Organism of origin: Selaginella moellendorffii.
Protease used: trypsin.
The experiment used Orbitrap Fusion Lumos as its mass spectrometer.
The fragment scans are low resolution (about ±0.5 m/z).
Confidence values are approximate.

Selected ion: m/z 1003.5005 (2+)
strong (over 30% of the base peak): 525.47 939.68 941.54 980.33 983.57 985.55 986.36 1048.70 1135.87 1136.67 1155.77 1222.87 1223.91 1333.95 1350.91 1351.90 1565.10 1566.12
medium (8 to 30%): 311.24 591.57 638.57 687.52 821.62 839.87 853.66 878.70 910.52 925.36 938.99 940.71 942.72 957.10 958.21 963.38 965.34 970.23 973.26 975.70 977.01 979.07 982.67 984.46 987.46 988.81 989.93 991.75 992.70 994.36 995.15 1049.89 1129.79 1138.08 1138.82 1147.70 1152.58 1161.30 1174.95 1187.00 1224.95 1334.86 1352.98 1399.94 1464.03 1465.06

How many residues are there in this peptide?
Number of residues: 19.

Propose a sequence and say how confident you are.
EQAITIQSSGGLTESDIEK (very high, 99%)

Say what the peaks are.
311.24  b3-H2O
591.57  y5
638.57  b6-H2O
821.62  y7
839.87  y16++
853.66  b8-H2O
991.75  y9
992.70  y9 isotope
1048.70  y10
1135.87  y11
1222.87  y12
1223.91  y12 isotope
1350.91  y13
1351.90  y13 isotope
1464.03  y14
1465.06  y14 isotope
1565.10  y15
1566.12  y15 isotope

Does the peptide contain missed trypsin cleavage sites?
No missed sites.

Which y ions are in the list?
y5, y7, y9, y10, y11, y12, y13, y14, y15 and y16.

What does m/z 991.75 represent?
The m/z 991.75 peak is y9, meaning the last 9 residues (GLTESDIEK), charge 1+.